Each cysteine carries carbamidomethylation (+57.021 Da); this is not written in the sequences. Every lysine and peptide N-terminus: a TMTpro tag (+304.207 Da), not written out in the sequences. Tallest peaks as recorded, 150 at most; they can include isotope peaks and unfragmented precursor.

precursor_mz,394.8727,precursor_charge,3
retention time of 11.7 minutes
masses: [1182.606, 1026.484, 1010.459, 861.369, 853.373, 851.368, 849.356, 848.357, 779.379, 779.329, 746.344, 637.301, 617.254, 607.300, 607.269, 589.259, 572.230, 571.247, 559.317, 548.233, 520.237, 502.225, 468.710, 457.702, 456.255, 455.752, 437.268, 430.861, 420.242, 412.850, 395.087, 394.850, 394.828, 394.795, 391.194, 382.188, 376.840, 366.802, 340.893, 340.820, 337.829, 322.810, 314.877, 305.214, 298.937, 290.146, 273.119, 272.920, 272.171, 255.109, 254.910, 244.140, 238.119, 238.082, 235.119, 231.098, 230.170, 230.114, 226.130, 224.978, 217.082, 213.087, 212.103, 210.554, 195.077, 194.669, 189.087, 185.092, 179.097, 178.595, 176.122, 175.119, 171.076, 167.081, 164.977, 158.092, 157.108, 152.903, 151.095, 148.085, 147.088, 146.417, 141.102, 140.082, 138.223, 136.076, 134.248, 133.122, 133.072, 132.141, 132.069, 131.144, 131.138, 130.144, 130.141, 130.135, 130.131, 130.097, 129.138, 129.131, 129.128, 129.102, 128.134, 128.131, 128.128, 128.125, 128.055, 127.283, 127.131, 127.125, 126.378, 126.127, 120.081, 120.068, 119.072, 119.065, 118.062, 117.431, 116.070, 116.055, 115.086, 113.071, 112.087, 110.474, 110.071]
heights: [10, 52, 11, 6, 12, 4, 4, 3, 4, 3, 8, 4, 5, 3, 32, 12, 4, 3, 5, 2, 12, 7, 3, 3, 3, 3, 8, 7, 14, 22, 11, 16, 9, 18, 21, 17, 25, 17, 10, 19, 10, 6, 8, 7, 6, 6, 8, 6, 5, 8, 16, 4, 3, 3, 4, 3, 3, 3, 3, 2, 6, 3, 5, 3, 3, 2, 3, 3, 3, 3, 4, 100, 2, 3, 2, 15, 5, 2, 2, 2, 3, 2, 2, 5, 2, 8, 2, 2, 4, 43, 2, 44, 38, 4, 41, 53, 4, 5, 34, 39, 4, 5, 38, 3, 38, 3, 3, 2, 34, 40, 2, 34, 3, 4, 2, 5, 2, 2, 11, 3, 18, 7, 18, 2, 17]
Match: DRSETDR (confident)
Formula: C40[13C]7H80N14[15N]2O19; Precursor error: +0.1 ppm; Backbone bonds with an ion: 6 of 6; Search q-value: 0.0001; Precursor neutral mass: 1181.596 Da; Order taken from the database: none
Fragment assignments:
112.087,immonium R-NH3
126.127,tag reporter
127.125,tag reporter
127.131,tag reporter
128.125,tag reporter
128.128,tag reporter
128.131,tag reporter
128.134,tag reporter
129.128,tag reporter
129.131,tag reporter
129.138,tag reporter
130.131,tag reporter
130.135,tag reporter
130.141,tag reporter
130.144,tag reporter
131.138,tag reporter
131.144,tag reporter
132.141,tag reporter
157.108,y1-H2O
158.092,y1-NH3
175.119,y1
176.122,y1 isotope
273.119,y2-NH3
290.146,y2
305.214,tag ion
382.188,y6++
391.194,y3
420.242,b1
502.225,y4-H2O
520.237,y4
559.317,b2-NH3
589.259,y5-H2O
607.269,y5
746.344,y6-NH3
1182.606,precursor

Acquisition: Biological source: Mus musculus. Experimental condition: material: chondrocytes; extract: phosphopeptide enriched (Fe-NTA); fraction: 05. Proteins were proteolysed with trypsin. Data were collected on Orbitrap Fusion Lumos.